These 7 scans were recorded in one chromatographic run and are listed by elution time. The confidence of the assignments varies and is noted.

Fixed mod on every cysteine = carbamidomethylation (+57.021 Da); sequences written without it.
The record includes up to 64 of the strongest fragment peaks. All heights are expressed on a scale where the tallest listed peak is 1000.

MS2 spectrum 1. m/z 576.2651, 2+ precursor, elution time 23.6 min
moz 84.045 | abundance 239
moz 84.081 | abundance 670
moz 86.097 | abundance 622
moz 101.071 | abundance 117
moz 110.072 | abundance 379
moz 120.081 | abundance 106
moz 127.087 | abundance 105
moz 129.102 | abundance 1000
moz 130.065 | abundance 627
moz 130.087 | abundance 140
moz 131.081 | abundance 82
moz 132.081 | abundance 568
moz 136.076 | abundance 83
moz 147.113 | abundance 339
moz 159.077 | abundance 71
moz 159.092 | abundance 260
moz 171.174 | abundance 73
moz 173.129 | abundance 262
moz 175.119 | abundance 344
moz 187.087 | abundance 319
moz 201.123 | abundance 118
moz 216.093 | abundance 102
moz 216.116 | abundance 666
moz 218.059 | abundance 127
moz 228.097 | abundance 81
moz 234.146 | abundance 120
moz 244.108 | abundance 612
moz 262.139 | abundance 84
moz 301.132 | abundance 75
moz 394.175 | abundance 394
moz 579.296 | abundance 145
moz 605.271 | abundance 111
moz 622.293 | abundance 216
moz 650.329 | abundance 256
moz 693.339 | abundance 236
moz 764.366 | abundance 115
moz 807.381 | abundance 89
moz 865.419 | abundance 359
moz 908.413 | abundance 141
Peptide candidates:
1) GWTNAGK[Carbamyl]CSK	0.85
Intensity explained: 48%; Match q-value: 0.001
Identified fragments:
moz 84.045 | abundance 239 | ann ?
moz 84.081 | abundance 670 | ann immonium K-NH3
moz 86.097 | abundance 622 | ann ?
moz 101.071 | abundance 117 | ann ?
moz 110.072 | abundance 379 | ann ?
moz 120.081 | abundance 106 | ann ?
moz 127.087 | abundance 105 | ann ?
moz 129.102 | abundance 1000 | ann y1-H2O
moz 130.065 | abundance 627 | ann ?
moz 130.087 | abundance 140 | ann y1-NH3
moz 131.081 | abundance 82 | ann ?
moz 132.081 | abundance 568 | ann ?
moz 136.076 | abundance 83 | ann ?
moz 147.113 | abundance 339 | ann y1
moz 159.077 | abundance 71 | ann ?
moz 159.092 | abundance 260 | ann immonium W
moz 171.174 | abundance 73 | ann ?
moz 173.129 | abundance 262 | ann ?
moz 175.119 | abundance 344 | ann ?
moz 187.087 | abundance 319 | ann ?
moz 201.123 | abundance 118 | ann ?
moz 216.093 | abundance 102 | ann ?
moz 216.116 | abundance 666 | ann a2
moz 218.059 | abundance 127 | ann ?
moz 228.097 | abundance 81 | ann ?
moz 234.146 | abundance 120 | ann y2
moz 244.108 | abundance 612 | ann b2
moz 262.139 | abundance 84 | ann ?
moz 301.132 | abundance 75 | ann ?
moz 394.175 | abundance 394 | ann y3
moz 579.296 | abundance 145 | ann ?
moz 605.271 | abundance 111 | ann y5-NH3
moz 622.293 | abundance 216 | ann y5
moz 650.329 | abundance 256 | ann ?
moz 693.339 | abundance 236 | ann y6
moz 764.366 | abundance 115 | ann ?
moz 807.381 | abundance 89 | ann y7
moz 865.419 | abundance 359 | ann ?
moz 908.413 | abundance 141 | ann y8

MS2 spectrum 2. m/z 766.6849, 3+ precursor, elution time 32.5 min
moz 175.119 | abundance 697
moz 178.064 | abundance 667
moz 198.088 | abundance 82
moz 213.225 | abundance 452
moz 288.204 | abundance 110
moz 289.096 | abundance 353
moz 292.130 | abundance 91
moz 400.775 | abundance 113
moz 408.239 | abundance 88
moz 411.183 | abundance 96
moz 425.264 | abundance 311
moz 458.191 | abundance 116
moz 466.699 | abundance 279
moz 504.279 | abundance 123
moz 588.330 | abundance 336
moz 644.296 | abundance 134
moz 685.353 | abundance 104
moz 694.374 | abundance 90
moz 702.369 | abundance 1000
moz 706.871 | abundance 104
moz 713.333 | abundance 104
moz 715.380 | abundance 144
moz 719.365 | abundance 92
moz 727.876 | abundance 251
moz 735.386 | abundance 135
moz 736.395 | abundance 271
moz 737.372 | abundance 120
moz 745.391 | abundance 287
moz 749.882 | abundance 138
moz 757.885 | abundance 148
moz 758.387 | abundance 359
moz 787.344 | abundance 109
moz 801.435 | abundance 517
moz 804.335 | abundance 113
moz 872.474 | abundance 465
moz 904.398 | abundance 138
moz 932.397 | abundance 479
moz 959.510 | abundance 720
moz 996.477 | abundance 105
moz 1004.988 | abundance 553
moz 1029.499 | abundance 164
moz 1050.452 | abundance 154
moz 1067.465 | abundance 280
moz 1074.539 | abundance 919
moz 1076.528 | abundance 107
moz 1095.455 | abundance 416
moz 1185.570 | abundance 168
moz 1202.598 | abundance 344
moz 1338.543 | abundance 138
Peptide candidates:
1) CQTEREQYQDSAVNYHLR isolated at M+1	0.99
Intensity explained: 67%; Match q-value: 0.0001
Identified fragments:
moz 175.119 | abundance 697 | ann y1
moz 178.064 | abundance 667 | ann ?
moz 198.088 | abundance 82 | ann ?
moz 213.225 | abundance 452 | ann ?
moz 288.204 | abundance 110 | ann y2
moz 289.096 | abundance 353 | ann b2
moz 292.130 | abundance 91 | ann QY internal
moz 400.775 | abundance 113 | ann ?
moz 408.239 | abundance 88 | ann y3-NH3
moz 411.183 | abundance 96 | ann ?
moz 425.264 | abundance 311 | ann y3
moz 458.191 | abundance 116 | ann b7-NH3++
moz 466.699 | abundance 279 | ann b7++
moz 504.279 | abundance 123 | ann ?
moz 588.330 | abundance 336 | ann y4
moz 644.296 | abundance 134 | ann ?
moz 685.353 | abundance 104 | ann y5-NH3
moz 694.374 | abundance 90 | ann ?
moz 702.369 | abundance 1000 | ann y5
moz 706.871 | abundance 104 | ann ?
moz 713.333 | abundance 104 | ann ?
moz 715.380 | abundance 144 | ann ?
moz 719.365 | abundance 92 | ann ?
moz 727.876 | abundance 251 | ann ?
moz 735.386 | abundance 135 | ann ?
moz 736.395 | abundance 271 | ann ?
moz 737.372 | abundance 120 | ann ?
moz 745.391 | abundance 287 | ann ?
moz 749.882 | abundance 138 | ann ?
moz 757.885 | abundance 148 | ann ?
moz 758.387 | abundance 359 | ann ?
moz 787.344 | abundance 109 | ann ?
moz 801.435 | abundance 517 | ann y6
moz 804.335 | abundance 113 | ann b6
moz 872.474 | abundance 465 | ann y7
moz 904.398 | abundance 138 | ann a7
moz 932.397 | abundance 479 | ann b7
moz 959.510 | abundance 720 | ann y8
moz 996.477 | abundance 105 | ann y16-NH3++
moz 1004.988 | abundance 553 | ann y16++
moz 1029.499 | abundance 164 | ann ?
moz 1050.452 | abundance 154 | ann ?
moz 1067.465 | abundance 280 | ann a8
moz 1074.539 | abundance 919 | ann y9
moz 1076.528 | abundance 107 | ann ?
moz 1095.455 | abundance 416 | ann b8
moz 1185.570 | abundance 168 | ann y10-NH3
moz 1202.598 | abundance 344 | ann y10
moz 1338.543 | abundance 138 | ann b10

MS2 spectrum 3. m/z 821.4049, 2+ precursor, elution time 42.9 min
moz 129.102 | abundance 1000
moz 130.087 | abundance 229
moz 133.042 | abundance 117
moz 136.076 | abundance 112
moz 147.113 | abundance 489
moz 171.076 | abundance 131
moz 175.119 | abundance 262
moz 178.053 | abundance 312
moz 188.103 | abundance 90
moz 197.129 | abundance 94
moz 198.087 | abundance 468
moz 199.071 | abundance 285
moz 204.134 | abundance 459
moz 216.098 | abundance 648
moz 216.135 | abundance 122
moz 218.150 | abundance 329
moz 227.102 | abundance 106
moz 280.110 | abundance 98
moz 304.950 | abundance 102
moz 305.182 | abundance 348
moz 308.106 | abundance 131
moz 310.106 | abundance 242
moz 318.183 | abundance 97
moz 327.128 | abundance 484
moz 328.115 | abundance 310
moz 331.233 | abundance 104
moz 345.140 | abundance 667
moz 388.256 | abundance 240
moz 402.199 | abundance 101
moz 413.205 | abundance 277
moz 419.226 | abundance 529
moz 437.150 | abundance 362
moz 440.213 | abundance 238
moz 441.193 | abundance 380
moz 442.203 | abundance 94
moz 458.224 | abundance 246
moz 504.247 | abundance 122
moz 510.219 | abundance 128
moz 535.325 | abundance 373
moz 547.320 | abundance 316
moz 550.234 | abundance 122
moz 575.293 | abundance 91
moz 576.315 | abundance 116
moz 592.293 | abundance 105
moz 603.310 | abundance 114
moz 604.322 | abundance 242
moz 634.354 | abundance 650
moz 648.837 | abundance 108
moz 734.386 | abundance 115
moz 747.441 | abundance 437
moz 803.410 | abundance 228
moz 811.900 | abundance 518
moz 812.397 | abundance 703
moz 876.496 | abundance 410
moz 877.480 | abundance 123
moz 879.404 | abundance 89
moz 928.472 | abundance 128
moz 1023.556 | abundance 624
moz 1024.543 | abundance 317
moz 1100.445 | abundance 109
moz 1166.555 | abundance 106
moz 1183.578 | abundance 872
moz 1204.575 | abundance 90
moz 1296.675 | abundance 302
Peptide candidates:
1) QSEICFELSKNTGK isolated at M+1	0.99
Intensity explained: 71%; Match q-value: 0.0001
Identified fragments:
moz 129.102 | abundance 1000 | ann y1-H2O
moz 130.087 | abundance 229 | ann y1-NH3
moz 133.042 | abundance 117 | ann immonium C(cam)
moz 136.076 | abundance 112 | ann ?
moz 147.113 | abundance 489 | ann y1
moz 171.076 | abundance 131 | ann ?
moz 175.119 | abundance 262 | ann ?
moz 178.053 | abundance 312 | ann ?
moz 188.103 | abundance 90 | ann a2
moz 197.129 | abundance 94 | ann ?
moz 198.087 | abundance 468 | ann b2-H2O
moz 199.071 | abundance 285 | ann b2-NH3
moz 204.134 | abundance 459 | ann y2
moz 216.098 | abundance 648 | ann b2
moz 216.135 | abundance 122 | ann SK internal
moz 218.150 | abundance 329 | ann ?
moz 227.102 | abundance 106 | ann ?
moz 280.110 | abundance 98 | ann CF-CO internal
moz 304.950 | abundance 102 | ann ?
moz 305.182 | abundance 348 | ann y3
moz 308.106 | abundance 131 | ann CF internal
moz 310.106 | abundance 242 | ann ?
moz 318.183 | abundance 97 | ann ?
moz 327.128 | abundance 484 | ann b3-H2O
moz 328.115 | abundance 310 | ann b3-NH3
moz 331.233 | abundance 104 | ann ?
moz 345.140 | abundance 667 | ann b3
moz 388.256 | abundance 240 | ann ?
moz 402.199 | abundance 101 | ann y4-NH3
moz 413.205 | abundance 277 | ann ?
moz 419.226 | abundance 529 | ann y4
moz 437.150 | abundance 362 | ann CFE internal
moz 440.213 | abundance 238 | ann b4-H2O
moz 441.193 | abundance 380 | ann b4-NH3
moz 442.203 | abundance 94 | ann ?
moz 458.224 | abundance 246 | ann b4
moz 504.247 | abundance 122 | ann ?
moz 510.219 | abundance 128 | ann ?
moz 535.325 | abundance 373 | ann ?
moz 547.320 | abundance 316 | ann y5
moz 550.234 | abundance 122 | ann EICF internal
moz 575.293 | abundance 91 | ann ?
moz 576.315 | abundance 116 | ann ?
moz 592.293 | abundance 105 | ann y10++
moz 603.310 | abundance 114 | ann ?
moz 604.322 | abundance 242 | ann ?
moz 634.354 | abundance 650 | ann y6
moz 648.837 | abundance 108 | ann y11++
moz 734.386 | abundance 115 | ann ?
moz 747.441 | abundance 437 | ann y7
moz 803.410 | abundance 228 | ann ?
moz 811.900 | abundance 518 | ann prec-H2O++
moz 812.397 | abundance 703 | ann prec-NH3++
moz 876.496 | abundance 410 | ann ?
moz 877.480 | abundance 123 | ann ?
moz 879.404 | abundance 89 | ann ?
moz 928.472 | abundance 128 | ann ?
moz 1023.556 | abundance 624 | ann y9
moz 1024.543 | abundance 317 | ann ?
moz 1100.445 | abundance 109 | ann ?
moz 1166.555 | abundance 106 | ann y10-NH3
moz 1183.578 | abundance 872 | ann y10
moz 1204.575 | abundance 90 | ann b10-H2O
moz 1296.675 | abundance 302 | ann y11

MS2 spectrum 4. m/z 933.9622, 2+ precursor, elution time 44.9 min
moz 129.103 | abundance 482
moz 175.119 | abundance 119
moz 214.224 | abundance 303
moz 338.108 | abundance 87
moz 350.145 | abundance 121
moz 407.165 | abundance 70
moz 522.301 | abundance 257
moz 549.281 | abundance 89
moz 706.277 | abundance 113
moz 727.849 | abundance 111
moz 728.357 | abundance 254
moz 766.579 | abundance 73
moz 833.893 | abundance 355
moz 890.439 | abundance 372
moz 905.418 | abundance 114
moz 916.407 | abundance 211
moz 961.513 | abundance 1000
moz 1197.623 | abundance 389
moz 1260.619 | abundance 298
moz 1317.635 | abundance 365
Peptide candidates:
1) AKPDHGPSDPLNDFTVR isolated at M+1	0.90
Intensity explained: 61%; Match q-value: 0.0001
Identified fragments:
moz 129.103 | abundance 482 | ann ?
moz 175.119 | abundance 119 | ann y1
moz 214.224 | abundance 303 | ann ?
moz 338.108 | abundance 87 | ann ?
moz 350.145 | abundance 121 | ann PDH internal
moz 407.165 | abundance 70 | ann PDHG internal
moz 522.301 | abundance 257 | ann y4
moz 549.281 | abundance 89 | ann b5
moz 706.277 | abundance 113 | ann ?
moz 727.849 | abundance 111 | ann y13++
moz 728.357 | abundance 254 | ann y13++ 13C
moz 766.579 | abundance 73 | ann ?
moz 833.893 | abundance 355 | ann y15++
moz 890.439 | abundance 372 | ann ?
moz 905.418 | abundance 114 | ann b9
moz 916.407 | abundance 211 | ann ?
moz 961.513 | abundance 1000 | ann y8
moz 1197.623 | abundance 389 | ann ?
moz 1260.619 | abundance 298 | ann y11
moz 1317.635 | abundance 365 | ann y12

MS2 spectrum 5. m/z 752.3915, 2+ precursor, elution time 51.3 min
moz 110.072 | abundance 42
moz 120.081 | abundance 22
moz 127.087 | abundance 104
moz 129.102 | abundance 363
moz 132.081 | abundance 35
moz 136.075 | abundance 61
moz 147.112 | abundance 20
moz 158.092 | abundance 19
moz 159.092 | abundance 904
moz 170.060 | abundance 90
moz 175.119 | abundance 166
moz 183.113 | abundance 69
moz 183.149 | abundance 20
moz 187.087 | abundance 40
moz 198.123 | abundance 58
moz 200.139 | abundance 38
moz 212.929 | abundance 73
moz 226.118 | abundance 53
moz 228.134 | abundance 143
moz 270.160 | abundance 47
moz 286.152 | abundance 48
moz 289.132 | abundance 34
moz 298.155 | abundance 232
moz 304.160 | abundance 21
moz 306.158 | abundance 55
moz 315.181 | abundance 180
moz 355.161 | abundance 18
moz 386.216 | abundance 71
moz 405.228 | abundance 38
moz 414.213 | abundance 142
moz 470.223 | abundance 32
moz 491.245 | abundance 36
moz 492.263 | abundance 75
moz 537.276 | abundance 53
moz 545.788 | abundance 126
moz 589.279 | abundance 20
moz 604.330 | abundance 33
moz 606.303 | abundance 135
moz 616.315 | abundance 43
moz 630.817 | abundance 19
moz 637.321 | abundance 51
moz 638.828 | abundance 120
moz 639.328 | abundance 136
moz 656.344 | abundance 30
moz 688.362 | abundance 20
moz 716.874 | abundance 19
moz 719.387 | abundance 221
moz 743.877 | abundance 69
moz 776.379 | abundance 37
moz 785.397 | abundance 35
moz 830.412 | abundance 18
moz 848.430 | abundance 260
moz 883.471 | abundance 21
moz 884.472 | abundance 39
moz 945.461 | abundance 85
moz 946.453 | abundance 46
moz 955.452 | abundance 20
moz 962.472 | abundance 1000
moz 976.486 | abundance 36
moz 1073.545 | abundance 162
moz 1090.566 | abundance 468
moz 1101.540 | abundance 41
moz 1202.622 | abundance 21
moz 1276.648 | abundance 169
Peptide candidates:
1) AGVWKNEVQSVMR	0.75
Identified fragments:
moz 110.072 | abundance 42 | ann ?
moz 120.081 | abundance 22 | ann ?
moz 127.087 | abundance 104 | ann ?
moz 129.102 | abundance 363 | ann ?
moz 132.081 | abundance 35 | ann ?
moz 136.075 | abundance 61 | ann ?
moz 147.112 | abundance 20 | ann ?
moz 158.092 | abundance 19 | ann y1-NH3
moz 159.092 | abundance 904 | ann immonium W
moz 170.060 | abundance 90 | ann ?
moz 175.119 | abundance 166 | ann y1
moz 183.113 | abundance 69 | ann ?
moz 183.149 | abundance 20 | ann ?
moz 187.087 | abundance 40 | ann ?
moz 198.123 | abundance 58 | ann ?
moz 200.139 | abundance 38 | ann a3
moz 212.929 | abundance 73 | ann ?
moz 226.118 | abundance 53 | ann ?
moz 228.134 | abundance 143 | ann b3
moz 270.160 | abundance 47 | ann ?
moz 286.152 | abundance 48 | ann ?
moz 289.132 | abundance 34 | ann y2-NH3
moz 298.155 | abundance 232 | ann ?
moz 304.160 | abundance 21 | ann ?
moz 306.158 | abundance 55 | ann y2
moz 315.181 | abundance 180 | ann WK internal
moz 355.161 | abundance 18 | ann ?
moz 386.216 | abundance 71 | ann a4
moz 405.228 | abundance 38 | ann y3
moz 414.213 | abundance 142 | ann b4
moz 470.223 | abundance 32 | ann ?
moz 491.245 | abundance 36 | ann ?
moz 492.263 | abundance 75 | ann y4
moz 537.276 | abundance 53 | ann y9-NH3++
moz 545.788 | abundance 126 | ann y9++
moz 589.279 | abundance 20 | ann ?
moz 604.330 | abundance 33 | ann ?
moz 606.303 | abundance 135 | ann ?
moz 616.315 | abundance 43 | ann ?
moz 630.817 | abundance 19 | ann ?
moz 637.321 | abundance 51 | ann ?
moz 638.828 | abundance 120 | ann y10++
moz 639.328 | abundance 136 | ann b6-NH3
moz 656.344 | abundance 30 | ann ?
moz 688.362 | abundance 20 | ann y11++
moz 716.874 | abundance 19 | ann y12++
moz 719.387 | abundance 221 | ann y6
moz 743.877 | abundance 69 | ann prec-NH3++
moz 776.379 | abundance 37 | ann ?
moz 785.397 | abundance 35 | ann b7
moz 830.412 | abundance 18 | ann y7-H2O
moz 848.430 | abundance 260 | ann y7
moz 883.471 | abundance 21 | ann ?
moz 884.472 | abundance 39 | ann ?
moz 945.461 | abundance 85 | ann ?
moz 946.453 | abundance 46 | ann ?
moz 955.452 | abundance 20 | ann ?
moz 962.472 | abundance 1000 | ann y8
moz 976.486 | abundance 36 | ann ?
moz 1073.545 | abundance 162 | ann y9-NH3
moz 1090.566 | abundance 468 | ann y9
moz 1101.540 | abundance 41 | ann ?
moz 1202.622 | abundance 21 | ann ?
moz 1276.648 | abundance 169 | ann y10

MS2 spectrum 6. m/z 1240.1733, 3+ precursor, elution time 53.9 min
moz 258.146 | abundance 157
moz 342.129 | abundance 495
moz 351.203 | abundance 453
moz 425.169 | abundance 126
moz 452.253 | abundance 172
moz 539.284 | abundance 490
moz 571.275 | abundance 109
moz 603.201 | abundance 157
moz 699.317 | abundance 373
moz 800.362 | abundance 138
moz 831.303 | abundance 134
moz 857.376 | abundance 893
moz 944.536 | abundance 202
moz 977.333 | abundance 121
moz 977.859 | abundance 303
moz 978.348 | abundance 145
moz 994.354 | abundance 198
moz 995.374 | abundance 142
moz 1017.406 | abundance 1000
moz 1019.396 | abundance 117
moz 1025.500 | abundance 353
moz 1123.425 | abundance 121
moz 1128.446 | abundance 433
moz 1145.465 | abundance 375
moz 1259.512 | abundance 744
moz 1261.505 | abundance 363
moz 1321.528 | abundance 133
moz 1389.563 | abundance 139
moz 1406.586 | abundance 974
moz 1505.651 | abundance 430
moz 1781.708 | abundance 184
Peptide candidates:
1) SGIPDETCNNYQAKDQDCDVFNQCGTCSTFGK isolated at M+2	0.75
Identified fragments:
moz 258.146 | abundance 157 | ann b3
moz 342.129 | abundance 495 | ann PDE internal
moz 351.203 | abundance 453 | ann y3
moz 425.169 | abundance 126 | ann ?
moz 452.253 | abundance 172 | ann y4
moz 539.284 | abundance 490 | ann y5
moz 571.275 | abundance 109 | ann ?
moz 603.201 | abundance 157 | ann ?
moz 699.317 | abundance 373 | ann y6
moz 800.362 | abundance 138 | ann y7
moz 831.303 | abundance 134 | ann ?
moz 857.376 | abundance 893 | ann y8
moz 944.536 | abundance 202 | ann ?
moz 977.333 | abundance 121 | ann ?
moz 977.859 | abundance 303 | ann ?
moz 978.348 | abundance 145 | ann ?
moz 994.354 | abundance 198 | ann ?
moz 995.374 | abundance 142 | ann ?
moz 1017.406 | abundance 1000 | ann y9
moz 1019.396 | abundance 117 | ann ?
moz 1025.500 | abundance 353 | ann ?
moz 1123.425 | abundance 121 | ann ?
moz 1128.446 | abundance 433 | ann y10-NH3
moz 1145.465 | abundance 375 | ann y10
moz 1259.512 | abundance 744 | ann y11
moz 1261.505 | abundance 363 | ann ?
moz 1321.528 | abundance 133 | ann ?
moz 1389.563 | abundance 139 | ann y12-NH3
moz 1406.586 | abundance 974 | ann y12
moz 1505.651 | abundance 430 | ann y13
moz 1781.708 | abundance 184 | ann ?

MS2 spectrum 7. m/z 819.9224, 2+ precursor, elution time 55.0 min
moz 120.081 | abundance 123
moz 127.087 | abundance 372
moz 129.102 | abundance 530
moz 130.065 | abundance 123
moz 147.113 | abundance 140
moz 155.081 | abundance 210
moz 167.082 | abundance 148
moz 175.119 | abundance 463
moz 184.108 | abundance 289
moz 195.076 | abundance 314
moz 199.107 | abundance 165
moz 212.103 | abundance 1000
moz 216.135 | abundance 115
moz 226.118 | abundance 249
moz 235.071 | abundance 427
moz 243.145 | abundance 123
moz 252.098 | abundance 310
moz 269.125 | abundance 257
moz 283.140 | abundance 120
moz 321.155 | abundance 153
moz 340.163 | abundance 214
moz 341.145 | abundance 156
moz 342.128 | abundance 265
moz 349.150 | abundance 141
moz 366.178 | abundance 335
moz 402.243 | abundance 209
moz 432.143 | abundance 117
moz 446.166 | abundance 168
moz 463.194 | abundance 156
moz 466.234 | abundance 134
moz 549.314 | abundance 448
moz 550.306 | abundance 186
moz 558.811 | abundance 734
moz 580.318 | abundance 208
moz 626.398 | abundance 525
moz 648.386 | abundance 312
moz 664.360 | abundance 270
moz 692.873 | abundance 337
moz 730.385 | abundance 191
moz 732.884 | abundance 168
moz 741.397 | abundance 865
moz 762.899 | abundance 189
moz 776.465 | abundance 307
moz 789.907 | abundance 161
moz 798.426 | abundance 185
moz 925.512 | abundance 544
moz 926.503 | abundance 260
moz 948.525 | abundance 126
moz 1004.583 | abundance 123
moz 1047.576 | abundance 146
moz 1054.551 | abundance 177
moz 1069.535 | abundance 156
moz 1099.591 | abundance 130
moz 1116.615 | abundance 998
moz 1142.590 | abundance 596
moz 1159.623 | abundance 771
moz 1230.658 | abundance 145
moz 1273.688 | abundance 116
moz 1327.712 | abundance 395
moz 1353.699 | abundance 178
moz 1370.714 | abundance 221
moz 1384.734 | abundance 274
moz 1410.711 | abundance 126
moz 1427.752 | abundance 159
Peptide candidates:
1) NPGPNPNEK[Carbamyl]VFNIR	0.75
2) [Carbamyl]-NPGPNPNEKVFNIR	0.05
Positional isomers that this scan does not fully resolve.
Identified fragments for the first candidate:
moz 120.081 | abundance 123 | ann immonium F
moz 127.087 | abundance 372 | ann ?
moz 129.102 | abundance 530 | ann ?
moz 130.065 | abundance 123 | ann ?
moz 147.113 | abundance 140 | ann ?
moz 155.081 | abundance 210 | ann ?
moz 167.082 | abundance 148 | ann ?
moz 175.119 | abundance 463 | ann y1
moz 184.108 | abundance 289 | ann a2
moz 195.076 | abundance 314 | ann b2-NH3
moz 199.107 | abundance 165 | ann ?
moz 212.103 | abundance 1000 | ann b2
moz 216.135 | abundance 115 | ann ?
moz 226.118 | abundance 249 | ann ?
moz 235.071 | abundance 427 | ann ?
moz 243.145 | abundance 123 | ann ?
moz 252.098 | abundance 310 | ann b3-NH3
moz 269.125 | abundance 257 | ann b3
moz 283.140 | abundance 120 | ann ?
moz 321.155 | abundance 153 | ann ?
moz 340.163 | abundance 214 | ann ?
moz 341.145 | abundance 156 | ann PNE internal
moz 342.128 | abundance 265 | ann ?
moz 349.150 | abundance 141 | ann b4-NH3
moz 366.178 | abundance 335 | ann b4
moz 402.243 | abundance 209 | ann y3
moz 432.143 | abundance 117 | ann ?
moz 446.166 | abundance 168 | ann ?
moz 463.194 | abundance 156 | ann b5-NH3
moz 466.234 | abundance 134 | ann ?
moz 549.314 | abundance 448 | ann y4
moz 550.306 | abundance 186 | ann ?
moz 558.811 | abundance 734 | ann ?
moz 580.318 | abundance 208 | ann y9++
moz 626.398 | abundance 525 | ann ?
moz 648.386 | abundance 312 | ann y5
moz 664.360 | abundance 270 | ann ?
moz 692.873 | abundance 337 | ann ?
moz 730.385 | abundance 191 | ann ?
moz 732.884 | abundance 168 | ann ?
moz 741.397 | abundance 865 | ann ?
moz 762.899 | abundance 189 | ann y13++
moz 776.465 | abundance 307 | ann ?
moz 789.907 | abundance 161 | ann ?
moz 798.426 | abundance 185 | ann ?
moz 925.512 | abundance 544 | ann ?
moz 926.503 | abundance 260 | ann ?
moz 948.525 | abundance 126 | ann y7
moz 1004.583 | abundance 123 | ann ?
moz 1047.576 | abundance 146 | ann ?
moz 1054.551 | abundance 177 | ann ?
moz 1069.535 | abundance 156 | ann ?
moz 1099.591 | abundance 130 | ann ?
moz 1116.615 | abundance 998 | ann ?
moz 1142.590 | abundance 596 | ann y9-NH3
moz 1159.623 | abundance 771 | ann y9
moz 1230.658 | abundance 145 | ann ?
moz 1273.688 | abundance 116 | ann ?
moz 1327.712 | abundance 395 | ann ?
moz 1353.699 | abundance 178 | ann y11-NH3
moz 1370.714 | abundance 221 | ann y11
moz 1384.734 | abundance 274 | ann ?
moz 1410.711 | abundance 126 | ann y12-NH3
moz 1427.752 | abundance 159 | ann y12

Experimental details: The biological source of the sample is Dreissena polymorpha. Proteolysis: trypsin. The instrument used was Q Exactive HF.